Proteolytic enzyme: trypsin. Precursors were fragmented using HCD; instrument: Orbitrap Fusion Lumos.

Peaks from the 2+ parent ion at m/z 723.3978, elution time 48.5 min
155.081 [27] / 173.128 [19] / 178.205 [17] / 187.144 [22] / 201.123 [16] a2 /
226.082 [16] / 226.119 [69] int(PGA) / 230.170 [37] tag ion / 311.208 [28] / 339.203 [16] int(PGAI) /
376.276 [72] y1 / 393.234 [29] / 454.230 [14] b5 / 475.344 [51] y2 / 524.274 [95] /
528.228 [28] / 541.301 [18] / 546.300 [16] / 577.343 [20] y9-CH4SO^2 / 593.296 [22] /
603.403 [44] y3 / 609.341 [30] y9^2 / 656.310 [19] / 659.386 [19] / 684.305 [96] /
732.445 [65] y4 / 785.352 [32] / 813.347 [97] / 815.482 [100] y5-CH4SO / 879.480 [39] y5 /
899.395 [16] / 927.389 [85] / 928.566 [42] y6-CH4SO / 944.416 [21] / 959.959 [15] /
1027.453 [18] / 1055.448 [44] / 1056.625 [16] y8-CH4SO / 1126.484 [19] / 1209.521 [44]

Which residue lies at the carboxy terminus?
Residue: lysine (K).

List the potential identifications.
{"LDPGAIM(ox)EQVK(tmt)": 0.99}

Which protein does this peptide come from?
Mitochondrial import inner membrane translocase subunit Tim13 (Timm13, P62075), residues 17 to 27.

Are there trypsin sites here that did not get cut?
No site was missed.

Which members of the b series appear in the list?
b5.